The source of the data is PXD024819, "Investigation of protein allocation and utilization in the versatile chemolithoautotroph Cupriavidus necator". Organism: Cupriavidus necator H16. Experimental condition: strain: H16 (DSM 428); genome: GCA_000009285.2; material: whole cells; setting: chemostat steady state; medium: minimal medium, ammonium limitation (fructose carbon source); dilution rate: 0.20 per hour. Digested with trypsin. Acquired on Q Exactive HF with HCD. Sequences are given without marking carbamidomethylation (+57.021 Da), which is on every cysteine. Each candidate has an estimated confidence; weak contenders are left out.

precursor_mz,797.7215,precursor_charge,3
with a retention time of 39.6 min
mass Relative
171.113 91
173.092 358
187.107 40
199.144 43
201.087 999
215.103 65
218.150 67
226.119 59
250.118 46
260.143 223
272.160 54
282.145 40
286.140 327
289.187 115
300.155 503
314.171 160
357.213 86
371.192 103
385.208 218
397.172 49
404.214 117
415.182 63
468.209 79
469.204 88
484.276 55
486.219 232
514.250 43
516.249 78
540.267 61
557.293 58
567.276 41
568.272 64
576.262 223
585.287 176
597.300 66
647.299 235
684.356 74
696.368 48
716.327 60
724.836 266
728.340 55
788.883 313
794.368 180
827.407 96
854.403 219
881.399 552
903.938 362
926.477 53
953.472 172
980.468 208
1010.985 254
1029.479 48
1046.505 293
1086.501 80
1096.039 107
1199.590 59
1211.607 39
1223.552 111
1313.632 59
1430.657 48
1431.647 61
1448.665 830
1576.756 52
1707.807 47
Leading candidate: AEVADVVMKPQNEVSFAGDDAAK, probability 99%
PTMs: none
Error: +0.1 ppm
Share of listed intensity explained: 90%
Cleavages seen: 17 of 22
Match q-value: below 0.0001
Organism: Cupriavidus necator
Observed mass: 2390.143 Da
Residues whose order the peaks leave open: A1-E2, P10-Q11, N12-E13, G18-D19, A22-K23
Fragment ions: y2 = 218.15 | y3 = 289.19 | y4 = 404.21 | y6 = 576.26 | y7 = 647.30 | y8 = 794.37 | y9 = 881.40 | y10 = 980.47 | y12 = 1223.55 | y14 = 1448.67 | y14++ = 724.84 | y15 = 1576.76 | y15++ = 788.88 | y16 = 1707.81 | y16++ = 854.40 | y17++ = 903.94 | y18++ = 953.47 | y19++ = 1010.99 | y20++ = 1046.51 | y21++ = 1096.04 | b2 = 201.09 | b3 = 300.16 | b4 = 371.19 | b5 = 486.22 | b6 = 585.29 | b7 = 684.36 | y14-H2O = 1430.66 | y14-NH3 = 1431.65 | y14-NH3++ = 716.33 | b3-H2O = 282.15 | b5-H2O = 468.21 | b6-H2O = 567.28 | a2 = 173.09 | a3 = 272.16 | a6 = 557.29 | VA internal = 171.11 | VS internal = 187.11 | VV internal = 199.14 | DV internal = 215.10 | PQ internal = 226.12 | MK internal = 260.14 | VAD internal = 286.14 | DVV internal = 314.17 | VADV internal = 385.21 | EVAD internal = 415.18 | PQNE internal = 469.20 | PQNEV internal = 568.27